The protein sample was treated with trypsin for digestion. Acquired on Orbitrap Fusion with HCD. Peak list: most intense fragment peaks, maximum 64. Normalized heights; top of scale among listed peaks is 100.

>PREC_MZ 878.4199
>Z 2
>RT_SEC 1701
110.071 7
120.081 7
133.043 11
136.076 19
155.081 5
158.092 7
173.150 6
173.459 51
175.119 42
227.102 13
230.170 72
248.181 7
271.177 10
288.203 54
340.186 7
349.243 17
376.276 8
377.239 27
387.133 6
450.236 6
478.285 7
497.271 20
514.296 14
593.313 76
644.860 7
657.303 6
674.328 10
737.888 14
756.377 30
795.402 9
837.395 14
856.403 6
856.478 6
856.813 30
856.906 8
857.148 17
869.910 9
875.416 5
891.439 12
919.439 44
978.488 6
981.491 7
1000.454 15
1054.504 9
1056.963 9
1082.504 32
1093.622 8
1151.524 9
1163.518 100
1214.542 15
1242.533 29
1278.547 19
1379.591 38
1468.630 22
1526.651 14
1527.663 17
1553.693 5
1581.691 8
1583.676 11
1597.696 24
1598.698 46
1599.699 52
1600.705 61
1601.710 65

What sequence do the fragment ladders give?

The 2+ precursor ion, m/z 878.4199, has neutral mass 1754.825 Da.

y series, C-terminal end first, starting from the mass of water plus a proton (19.018):
y1 175.119: +156.101 = R
y2 288.203: +113.084 = L/I
y4 514.296: +226.093 = possibly E + P (order not shown)
y5 674.328: +160.032 = C(+57.02)
y6 837.395: +163.067 = Y
y7 1000.454: +163.059 = Y
y8 1163.518: +163.064 = Y
y9 1278.547: +115.029 = D
y10 1379.591: +101.044 = T
The gap from the last y ion to the whole peptide (MH+) is 376.24, which corresponds to F with the terminal +229.16

b series (read from the N-terminus; start 1.007, a proton):
b1 377.239: +376.232 = F with the terminal +229.16
b2 478.285: +101.046 = T
b3 593.313: +115.028 = D
b4 756.377: +163.064 = Y
b5 919.439: +163.062 = Y
b6 1082.504: +163.065 = Y
b7 1242.533: +160.029 = C(+57.02)
b9 1468.630: +226.097 = possibly E + P (order not shown)
Step from the final b ion to the whole peptide (MH+ - H2O): 269.19 = possibly L/I + R (order not shown)

What the steps support is [TMT6plex]-FTDYYYC[Carbamidomethyl][226.097]LR; they leave the rest open. Leu and Ile weigh the same, so both are written L.

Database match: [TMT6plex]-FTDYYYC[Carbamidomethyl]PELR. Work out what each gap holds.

PE weighs 226.095, for the gap of 226.097.
Peptide mass: 1754.818 Da (calculated).

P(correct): 0.99
Peak assignments: 120.081 = imm F, 133.043 = imm C(cam), 136.076 = imm Y, 158.092 = y1-NH3, 175.119 = y1, 227.102 = int. PE, 230.170 = whole tag, 271.177 = y2-NH3, 288.203 = y2, 340.186 = int. PEL, 349.243 = a1, 377.239 = b1, 387.133 = int. C[Carbamidomethyl]PE, 478.285 = b2, 497.271 = y4-NH3, 514.296 = y4, 593.313 = b3, 657.303 = y5-NH3, 674.328 = y5, 756.377 = b4, 837.395 = y6, 869.910 = precursor-NH3++, 891.439 = a5, 919.439 = b5, 1000.454 = y7, 1054.504 = a6, 1082.504 = b6, 1163.518 = y8, 1214.542 = a7, 1242.533 = b7, 1278.547 = y9, 1379.591 = y10, 1468.630 = b9